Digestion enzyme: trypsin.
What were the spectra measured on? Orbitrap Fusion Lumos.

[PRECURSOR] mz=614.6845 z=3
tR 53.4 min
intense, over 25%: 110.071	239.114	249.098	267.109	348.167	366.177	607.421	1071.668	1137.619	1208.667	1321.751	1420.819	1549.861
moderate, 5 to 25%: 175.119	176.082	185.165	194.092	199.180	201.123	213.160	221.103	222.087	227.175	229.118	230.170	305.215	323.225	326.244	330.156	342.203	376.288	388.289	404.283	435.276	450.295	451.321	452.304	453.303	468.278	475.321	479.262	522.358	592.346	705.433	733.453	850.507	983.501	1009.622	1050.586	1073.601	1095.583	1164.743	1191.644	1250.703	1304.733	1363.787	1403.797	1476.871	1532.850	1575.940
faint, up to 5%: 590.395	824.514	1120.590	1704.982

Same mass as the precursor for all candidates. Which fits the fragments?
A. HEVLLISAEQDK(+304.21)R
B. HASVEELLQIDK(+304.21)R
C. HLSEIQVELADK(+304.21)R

A = HEVLLISAEQDK(+304.21)R. Matched b and y ions stand at 16 for A, 4 for B and 4 for C.

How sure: 99%
Peak assignments:
- 110.071: Imm-H
- 267.109: b2
- 348.167: b3-H2O
- 239.114: a2
- 607.421: y2
- 1137.619: y7
- 366.177: b3
- 249.098: b2-H2O
- 1250.703: y8
- 305.215: tag ion
- 1363.787: y9
- 479.262: b4
- 1476.871: y10
- 175.119: y1
- 229.118: internal EV
- 1575.940: y11
- 213.160: internal VL
- 342.203: internal EVL
- 201.123: internal IS
- 592.346: b5
- 705.433: b6
- 199.180: internal LL-CO
- 1050.586: y6
- 185.165: internal VL-CO
- 850.507: y4
- 326.244: internal VLL
- 227.175: internal LL
- 1704.982: y12
- 1120.590: b10
- 590.395: y2-NH3